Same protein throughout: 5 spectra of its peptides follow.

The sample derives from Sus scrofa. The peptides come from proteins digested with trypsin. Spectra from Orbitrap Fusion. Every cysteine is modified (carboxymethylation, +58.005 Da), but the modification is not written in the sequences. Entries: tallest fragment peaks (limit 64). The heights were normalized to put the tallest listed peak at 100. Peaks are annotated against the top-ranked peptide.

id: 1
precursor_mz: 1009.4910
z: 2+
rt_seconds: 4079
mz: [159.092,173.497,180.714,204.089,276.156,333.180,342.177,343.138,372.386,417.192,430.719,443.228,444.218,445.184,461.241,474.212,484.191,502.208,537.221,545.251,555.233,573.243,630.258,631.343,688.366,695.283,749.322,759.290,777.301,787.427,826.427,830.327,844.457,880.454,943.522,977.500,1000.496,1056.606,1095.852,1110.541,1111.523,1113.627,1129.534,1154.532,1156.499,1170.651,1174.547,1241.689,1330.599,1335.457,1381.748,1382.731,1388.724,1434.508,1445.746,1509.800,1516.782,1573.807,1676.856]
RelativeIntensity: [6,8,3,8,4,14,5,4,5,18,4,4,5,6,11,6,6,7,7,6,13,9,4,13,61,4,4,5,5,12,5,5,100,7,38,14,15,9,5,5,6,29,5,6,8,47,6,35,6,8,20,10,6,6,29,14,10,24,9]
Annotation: y2 +EK = 276.156 | y3 +G = 333.180 | y4 +Q = 461.241 | y6 +GI = 631.343 | y7 +G = 688.366 | y8 +V = 787.427 | y9 +G = 844.457 | y10 +V = 943.522 | y11 +L = 1056.606 | y12 +G = 1113.627 | y13 +G = 1170.651 | y14 +A = 1241.689 | y15 +M(+15.99) = 1388.724 | y16 +G = 1445.746 | y17 +A = 1516.782 | y18 +G = 1573.807 | y19++ +W = 880.454 | b5 = 445.184 | b6 +G = 502.208 | b7 +A = 573.243 | b8 +G = 630.258 | b9 +M(+15.99) = 777.301 | b14 = 1174.547 | y4-H2O = 443.228 | y16-CH4SO = 1381.748 | y18-CH4SO = 1509.800 | b6-H2O = 484.191 | b7-H2O = 555.233 | b9-H2O = 759.290 | b10-H2O = 830.327 | b14-CH4SO = 1110.541 | a5 = 417.192 | a6 = 474.212 | a7 = 545.251 | prec-CH4SO++ = 977.500 | prec-H2O++ = 1000.496 | imm. W = 159.092
Candidate: GGSGWGAGM(+15.99)AGGLVGVGGIQGEK (0.99)

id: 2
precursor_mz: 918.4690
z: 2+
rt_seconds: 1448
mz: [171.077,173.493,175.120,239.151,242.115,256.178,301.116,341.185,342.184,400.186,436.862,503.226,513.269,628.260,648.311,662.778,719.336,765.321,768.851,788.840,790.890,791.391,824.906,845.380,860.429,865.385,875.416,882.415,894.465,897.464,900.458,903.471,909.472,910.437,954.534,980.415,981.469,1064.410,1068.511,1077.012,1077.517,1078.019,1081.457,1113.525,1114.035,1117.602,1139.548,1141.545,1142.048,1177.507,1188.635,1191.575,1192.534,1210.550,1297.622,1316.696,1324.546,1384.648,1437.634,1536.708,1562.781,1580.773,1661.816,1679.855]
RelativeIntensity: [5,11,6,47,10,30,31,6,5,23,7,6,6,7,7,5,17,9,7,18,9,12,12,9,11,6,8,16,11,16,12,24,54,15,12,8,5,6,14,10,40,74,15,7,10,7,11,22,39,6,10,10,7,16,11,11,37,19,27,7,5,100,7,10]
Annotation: y1 +R = 175.120 | y8 = 648.311 | y9 +A = 719.336 | y10 +Y = 882.415 | y11 +V = 981.469 | y12 +S = 1068.511 | y13 +A = 1139.548 | y15 +SA = 1297.622 | y16 +S = 1384.648 | y18 +PV = 1580.773 | y18++ = 790.890 | b2 +VR = 256.178 | b10 = 954.534 | b11 +Y = 1117.602 | b12 +A = 1188.635 | b14 +GA = 1316.696 | b19 = 1661.816 | y6-NH3 = 503.226 | y10-NH3 = 865.385 | y18-H2O = 1562.781 | y19-NH3++ = 860.429 | b2-NH3 = 239.151 | prec-H2O++ = 909.472 | internal PVSSAA = 513.269 | y18++ isotope = 791.391
Candidate: VRPVSSAASVYAGAGGSGSR (0.99)

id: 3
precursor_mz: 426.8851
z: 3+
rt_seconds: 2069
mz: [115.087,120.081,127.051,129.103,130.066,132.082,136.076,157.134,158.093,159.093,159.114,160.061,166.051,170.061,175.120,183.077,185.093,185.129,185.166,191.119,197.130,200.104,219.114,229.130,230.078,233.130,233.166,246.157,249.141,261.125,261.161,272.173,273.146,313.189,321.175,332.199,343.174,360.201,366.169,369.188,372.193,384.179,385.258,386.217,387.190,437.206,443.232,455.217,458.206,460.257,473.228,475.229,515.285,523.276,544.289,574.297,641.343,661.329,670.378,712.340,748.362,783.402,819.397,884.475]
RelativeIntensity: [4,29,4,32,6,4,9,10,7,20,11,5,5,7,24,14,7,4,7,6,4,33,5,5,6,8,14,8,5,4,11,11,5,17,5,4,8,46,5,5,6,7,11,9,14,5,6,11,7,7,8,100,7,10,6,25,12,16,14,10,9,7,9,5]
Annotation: y1 +R = 175.120 | y2 +A = 246.157 | y3 +N = 360.201 | y4 +D = 475.229 | y5 +V = 574.297 | y6 +S = 661.329 | y7 +S = 748.362 | y8 +A = 819.397 | b2 +AQ = 200.104 | b3 +I = 313.189 | b4 +F = 460.257 | y1-NH3 = 158.093 | y2-NH3 = 229.130 | y3-NH3 = 343.174 | y4-NH3 = 458.206 | y7-NH3++ = 366.169 | b2-NH3 = 183.077 | b4-NH3 = 443.232 | internal FA-CO = 191.119 | internal FA = 219.114 | internal DN = 230.078 | internal IF-CO = 233.166 | internal IF = 261.161 | internal IFA = 332.199 | imm. F = 120.081
Candidate: AQIFASSVDNAR (0.99)

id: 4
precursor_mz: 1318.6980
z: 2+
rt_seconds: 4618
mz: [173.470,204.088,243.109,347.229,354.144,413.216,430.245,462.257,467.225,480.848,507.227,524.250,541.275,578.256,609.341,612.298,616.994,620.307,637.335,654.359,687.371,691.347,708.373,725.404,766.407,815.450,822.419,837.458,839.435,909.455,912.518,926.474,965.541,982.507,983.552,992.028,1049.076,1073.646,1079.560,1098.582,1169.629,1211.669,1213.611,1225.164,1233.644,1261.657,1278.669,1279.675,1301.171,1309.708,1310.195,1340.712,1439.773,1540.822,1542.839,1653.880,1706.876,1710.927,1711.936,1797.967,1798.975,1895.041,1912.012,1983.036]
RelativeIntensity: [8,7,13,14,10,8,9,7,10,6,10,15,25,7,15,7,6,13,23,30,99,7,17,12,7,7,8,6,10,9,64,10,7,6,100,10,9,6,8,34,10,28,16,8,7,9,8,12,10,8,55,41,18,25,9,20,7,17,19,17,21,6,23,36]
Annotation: y3 +LSK = 347.229 | y4 +D = 462.257 | y6 +PQ = 687.371 | y8 +PK = 912.518 | y9 +A = 983.552 | y10 +D = 1098.582 | y11 +L = 1211.669 | y12 +E = 1340.712 | y13 +V = 1439.773 | y14 +T = 1540.822 | y16 +GL = 1710.927 | y17 +S = 1797.967 | y18 +N = 1912.012 | y19 +A = 1983.036 | y19++ = 992.028 | y22++ +NQI = 1169.629 | y23++ +Q = 1233.644 | b4 = 413.216 | b5 +Q = 541.275 | b6 +I = 654.359 | b7 +A = 725.404 | b8 +N = 839.435 | b9 +S = 926.474 | y9-H2O = 965.541 | b5-NH3 = 524.250 | b6-NH3 = 637.335 | b7-NH3 = 708.373 | b8-NH3 = 822.419 | b9-NH3 = 909.455 | b11-NH3 = 1079.560 | b13-H2O = 1278.669 | b13-NH3 = 1279.675 | b17-H2O = 1706.876 | prec-H2O++ = 1309.708 | prec-NH3++ = 1310.195 | internal QN = 243.109 | y16 isotope = 1711.936 | y17 isotope = 1798.975
Candidate: GLQNQIANSGLTVELDAPKPQDLSK (0.99)

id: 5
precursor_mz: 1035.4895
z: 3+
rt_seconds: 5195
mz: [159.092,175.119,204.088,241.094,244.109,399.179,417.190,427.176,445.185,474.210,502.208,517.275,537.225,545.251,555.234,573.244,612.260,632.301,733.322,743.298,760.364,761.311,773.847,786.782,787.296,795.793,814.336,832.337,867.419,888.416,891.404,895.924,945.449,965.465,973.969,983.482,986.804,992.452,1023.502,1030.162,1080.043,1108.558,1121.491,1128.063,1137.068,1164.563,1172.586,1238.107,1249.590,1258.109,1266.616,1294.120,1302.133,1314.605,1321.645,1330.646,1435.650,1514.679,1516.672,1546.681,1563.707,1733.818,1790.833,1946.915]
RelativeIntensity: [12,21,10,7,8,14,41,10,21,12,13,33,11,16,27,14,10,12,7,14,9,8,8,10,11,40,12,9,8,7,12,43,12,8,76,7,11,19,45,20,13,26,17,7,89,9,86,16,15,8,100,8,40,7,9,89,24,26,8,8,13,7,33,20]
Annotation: y1 +R = 175.119 | y4 +LND = 517.275 | y5 +D = 632.301 | y6 +Q = 760.364 | y7 +M = 891.404 | y8 +T = 992.452 | y9 +E = 1121.491 | y10 +K = 1249.590 | y12 +GE = 1435.650 | y13 +Q = 1563.707 | y15 +GI = 1733.818 | y15++ = 867.419 | y16 +G = 1790.833 | y16++ = 895.924 | y17++ +V = 945.449 | y18 +G = 1946.915 | y18++ = 973.969 | y19++ +V = 1023.502 | y20++ +L = 1080.043 | y21++ +G = 1108.558 | y22++ +G = 1137.068 | y23++ +A = 1172.586 | y24++ +M = 1238.107 | y25++ +G = 1266.616 | y26++ +A = 1302.133 | y27++ +G = 1330.646 | b5 = 445.185 | b6 +G = 502.208 | b7 +A = 573.244 | b9 +GM = 761.311 | b10 +A = 832.337 | y13-NH3 = 1546.681 | y13-NH3++ = 773.847 | y18-NH3++ = 965.465 | y22-H2O++ = 1128.063 | y25-NH3++ = 1258.109 | y27-H2O++ = 1321.645 | b4-H2O = 241.094 | b5-H2O = 427.176 | b7-H2O = 555.234 | b8-H2O = 612.260 | b9-H2O = 743.298 | b10-H2O = 814.336 | b23-H2O++ = 983.482 | a5 = 417.190 | a6 = 474.210 | a7 = 545.251 | internal GW = 244.109 | imm. W = 159.092
Candidate: GGSGWGAGMAGGLVGVGGIQGEKETMQDLNDR (0.99)

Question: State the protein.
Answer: Keratin 18 (KRT18, A0A5G2RBD3).

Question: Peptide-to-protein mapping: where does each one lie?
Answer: VRPVSSAASVYAGAGGSGSR (22-41), GGSGWGAGMAGGLVGVGGIQGEK (52-74), GGSGWGAGMAGGLVGVGGIQGEKETMQDLNDR (52-83), AQIFASSVDNAR (131-142), GLQNQIANSGLTVELDAPKPQDLSK (222-246).

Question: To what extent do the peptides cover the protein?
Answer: 89 of 429 residues; coverage 21%.